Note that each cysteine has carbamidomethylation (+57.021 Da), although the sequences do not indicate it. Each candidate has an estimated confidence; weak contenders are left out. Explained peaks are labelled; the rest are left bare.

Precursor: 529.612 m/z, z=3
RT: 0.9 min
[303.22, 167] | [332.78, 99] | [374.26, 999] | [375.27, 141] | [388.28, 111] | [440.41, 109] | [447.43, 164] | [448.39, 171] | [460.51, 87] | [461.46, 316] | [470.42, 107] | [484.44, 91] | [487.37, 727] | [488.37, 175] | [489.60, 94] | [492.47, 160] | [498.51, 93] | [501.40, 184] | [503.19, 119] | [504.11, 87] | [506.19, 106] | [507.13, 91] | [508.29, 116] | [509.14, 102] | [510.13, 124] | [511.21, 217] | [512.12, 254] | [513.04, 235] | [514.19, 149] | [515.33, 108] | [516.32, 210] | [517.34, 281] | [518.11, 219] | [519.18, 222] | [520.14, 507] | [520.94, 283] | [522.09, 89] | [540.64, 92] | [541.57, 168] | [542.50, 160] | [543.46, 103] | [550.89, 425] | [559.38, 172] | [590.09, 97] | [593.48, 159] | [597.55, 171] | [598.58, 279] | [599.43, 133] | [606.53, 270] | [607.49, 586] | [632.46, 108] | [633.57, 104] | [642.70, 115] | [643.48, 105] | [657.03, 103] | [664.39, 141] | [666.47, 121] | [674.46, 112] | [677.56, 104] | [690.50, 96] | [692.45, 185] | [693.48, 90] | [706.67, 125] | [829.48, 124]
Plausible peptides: unidentified

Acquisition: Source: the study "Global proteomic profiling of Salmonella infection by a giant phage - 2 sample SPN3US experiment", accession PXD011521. Peptides were produced with trypsin as the protease. Data acquired on LTQ Orbitrap Velos. MS2 resolution: low (0.5 m/z tolerance).